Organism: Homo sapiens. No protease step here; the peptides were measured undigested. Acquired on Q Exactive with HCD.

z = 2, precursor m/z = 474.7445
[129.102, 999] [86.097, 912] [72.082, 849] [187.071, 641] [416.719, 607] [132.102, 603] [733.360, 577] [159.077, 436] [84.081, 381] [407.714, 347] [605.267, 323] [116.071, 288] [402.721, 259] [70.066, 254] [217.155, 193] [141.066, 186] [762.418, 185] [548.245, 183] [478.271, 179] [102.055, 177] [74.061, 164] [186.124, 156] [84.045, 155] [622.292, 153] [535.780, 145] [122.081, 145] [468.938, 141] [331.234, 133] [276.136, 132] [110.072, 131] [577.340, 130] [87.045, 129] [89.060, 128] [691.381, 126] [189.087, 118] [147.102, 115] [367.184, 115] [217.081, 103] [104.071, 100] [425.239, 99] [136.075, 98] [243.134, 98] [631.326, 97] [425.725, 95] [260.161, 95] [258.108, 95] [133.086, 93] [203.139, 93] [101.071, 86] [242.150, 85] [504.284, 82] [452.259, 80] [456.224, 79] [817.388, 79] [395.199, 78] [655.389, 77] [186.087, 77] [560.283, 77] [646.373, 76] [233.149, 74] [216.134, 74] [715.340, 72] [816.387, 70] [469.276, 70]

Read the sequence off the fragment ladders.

Taking the precursor at m/z 474.7445 with its charge of 2+, we get a neutral mass of 947.474 Da.

Take water plus a proton (19.018) as the start and read the y series from the C-terminus:
y1 132.102: +113.084 = L/I
y2 203.139: +71.037 = A
y3 331.234: +128.095 = K
y4 478.271: +147.037 = M(+15.99)
y5 577.340: +99.069 = V
y6 691.381: +114.041 = N
y7 762.418: +71.037 = A
Interval from the last y ion to the full peptide (MH+): 186.06 = possibly W, or A + D, or E + G

The b-ion series, read from the N-terminus, with a start of 1.007 (one proton):
b ion 187.071: +186.064 = possibly W, or A + D, or E + G
b ion 258.108: +71.037 = A
b ion 817.388: +559.280 = a gap (residues unknown)
From the end of the b ladder to the whole peptide (MH+, less water): 113.08 = L/I

Combined: [186.064]ANVM(ox)KAL. These steps give only the mass of each gap. L is written for L/I.

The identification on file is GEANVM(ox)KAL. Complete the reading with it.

Gap 186.064 -> GE (186.064)
Its calculated mass is 947.475 Da, and the precursor gives 947.474.

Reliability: very strong
Interpreted peaks: y1 = 132.102, y2 = 203.139, y3 = 331.234, y4 = 478.271, y5 = 577.340, y6 = 691.381, y7 = 762.418, b2 = 187.071, b3 = 258.108, b8 = 817.388, a2 = 159.077, imm. V = 72.082, imm. E-H2O = 84.045, imm. K-NH3 = 84.081, imm. L/I = 86.097, imm. E = 102.055